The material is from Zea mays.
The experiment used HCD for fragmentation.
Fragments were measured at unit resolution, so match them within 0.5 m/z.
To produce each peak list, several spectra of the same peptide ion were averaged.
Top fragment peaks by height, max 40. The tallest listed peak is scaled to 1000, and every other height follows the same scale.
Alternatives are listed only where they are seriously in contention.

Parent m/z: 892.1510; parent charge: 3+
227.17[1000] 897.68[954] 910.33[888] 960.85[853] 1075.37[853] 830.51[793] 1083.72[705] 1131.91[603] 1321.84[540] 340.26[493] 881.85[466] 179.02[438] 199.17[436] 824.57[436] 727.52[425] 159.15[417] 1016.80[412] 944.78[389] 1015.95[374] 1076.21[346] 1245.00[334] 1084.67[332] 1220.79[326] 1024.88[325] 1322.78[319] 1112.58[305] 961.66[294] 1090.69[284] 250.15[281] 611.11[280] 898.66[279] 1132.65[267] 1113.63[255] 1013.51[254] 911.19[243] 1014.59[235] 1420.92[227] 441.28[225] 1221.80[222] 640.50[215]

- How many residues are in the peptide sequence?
  It contains 25 residues.

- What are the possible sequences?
  SVPELTQTGPMLVTHWGLSGPVVLR (almost certain)

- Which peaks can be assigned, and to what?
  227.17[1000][n/a] 897.68[954][y(9)] 910.33[888][y(17)++] 960.85[853][y(18)++] 1075.37[853][y(20)++] 830.51[793][y(23)+++] 1083.72[705][y(10)] 1131.91[603][y(21)++] 1321.84[540][y(12)] 340.26[493][n/a] 881.85[466][y(16)++] 179.02[438][n/a] 199.17[436][n/a] 824.57[436][n/a] 727.52[425][y(7)] 159.15[417][imm(W)] 1016.80[412][n/a] 944.78[389][n/a] 1015.95[374][n/a] 1076.21[346][n/a] 1245.00[334][y(23)++] 1084.67[332][y(10) M+1] 1220.79[326][y(11)] 1024.88[325][y(19)++] 1322.78[319][y(12) M+1] 1112.58[305][n/a] 961.66[294][n/a] 1090.69[284][n/a] 250.15[281][n/a] 611.11[280][y(11)++] 898.66[279][y(9) M+1] 1132.65[267][n/a] 1113.63[255][n/a] 1013.51[254][n/a] 911.19[243][n/a] 1014.59[235][n/a] 1420.92[227][y(13)] 441.28[225][y(12)+++] 1221.80[222][y(11) M+1] 640.50[215][y(6)]

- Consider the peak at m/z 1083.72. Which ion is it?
  The m/z 1083.72 peak is y(10), meaning the last 10 residues (WGLSGPVVLR), charge 1+.

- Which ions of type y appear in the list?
  y6, y7, y9, y10, y11, y12, y13, y16, y17, y18, y19, y20, y21 and y23.